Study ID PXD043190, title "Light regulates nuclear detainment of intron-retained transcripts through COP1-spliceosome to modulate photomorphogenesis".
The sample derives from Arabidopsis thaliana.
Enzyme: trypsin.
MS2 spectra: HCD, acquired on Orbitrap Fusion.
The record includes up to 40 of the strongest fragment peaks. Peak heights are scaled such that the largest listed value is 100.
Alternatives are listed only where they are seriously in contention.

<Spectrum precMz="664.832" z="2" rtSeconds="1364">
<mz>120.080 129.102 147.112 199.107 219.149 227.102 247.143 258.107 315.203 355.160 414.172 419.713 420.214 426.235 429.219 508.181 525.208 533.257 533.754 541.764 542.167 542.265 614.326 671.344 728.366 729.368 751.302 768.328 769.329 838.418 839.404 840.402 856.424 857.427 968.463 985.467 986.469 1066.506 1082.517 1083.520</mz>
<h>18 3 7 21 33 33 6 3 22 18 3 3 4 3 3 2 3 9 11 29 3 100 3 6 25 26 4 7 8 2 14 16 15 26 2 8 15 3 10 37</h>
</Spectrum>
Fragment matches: 147.112 -> y1, 315.203 -> y3, 614.326 -> y6, 671.344 -> y7, 728.366 -> y8, 856.424 -> y9, 985.467 -> y10, 1082.517 -> y11, 541.764 -> y11^2, 247.143 -> b2, 129.102 -> y1-H2O, 426.235 -> y4-NH3, 839.404 -> y9-NH3, 219.149 -> a2, 355.160 -> internal PEQ, 120.080 -> F immonium
Top hit: FVPEQGGGNQPAK
Conf.: 0.99
Formula: C58H89N17O19
Calculated monoisotopic mass: 1327.6521 Da
Neutral mass: 1327.649 Da
Residues whose order the peaks leave open: F1-V2, G8-Q10, P11-A12